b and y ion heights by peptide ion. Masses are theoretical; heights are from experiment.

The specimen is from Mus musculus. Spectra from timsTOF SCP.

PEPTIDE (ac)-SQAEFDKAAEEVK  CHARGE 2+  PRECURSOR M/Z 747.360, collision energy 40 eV
246.181	46	y2
258.108	60	b2
329.146	100	b3
375.224	48	y3
458.188	60	b4
504.266	43	y4
575.304	61	y5
646.341	35	y6
774.436	44	y7
889.463	47	y8
1036.531	38	y9
1119.495	20	b10
1165.573	23	y10
1236.611	25	y11

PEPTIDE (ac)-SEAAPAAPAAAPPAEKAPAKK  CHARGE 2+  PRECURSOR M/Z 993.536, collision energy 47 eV
259.092	43	b2
275.208	46	y2
330.130	52	b3
401.167	44	b4
443.298	33	y4
498.219	37	b5
514.335	19	y5
569.257	100	b6
640.294	69	b7
642.430	24	y6
737.346	29	b8
771.472	19	y7
842.509	24	y8
939.562	14	y9
1036.615	25	y10
1107.652	26	y11
1178.689	20	y12
1249.726	7	y13
1346.779	25	y14
1417.816	26	y15
1488.853	3	y16
1585.906	16	y17

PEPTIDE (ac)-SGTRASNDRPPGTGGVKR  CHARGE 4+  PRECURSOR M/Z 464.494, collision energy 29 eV
288.119	18	b3
303.214	84	y2
309.190	26	y6 2+
386.227	40	y8 2+
402.282	70	y3
434.754	65	y9 2+
444.220	29	b4
459.304	44	y4
494.234	41	b9 2+
515.257	13	b5
516.325	100	y5
570.318	60	y11 2+
591.286	30	b11 2+
602.289	29	b6
617.373	39	y6
619.797	76	b12 2+
627.339	41	y12 2+
670.321	61	b13 2+
670.855	15	y13 2+
674.394	15	y7
698.832	32	b14 2+
706.374	29	y14 2+
716.332	23	b7
727.343	38	b15 2+
771.447	34	y8
831.359	56	b8
868.500	19	y9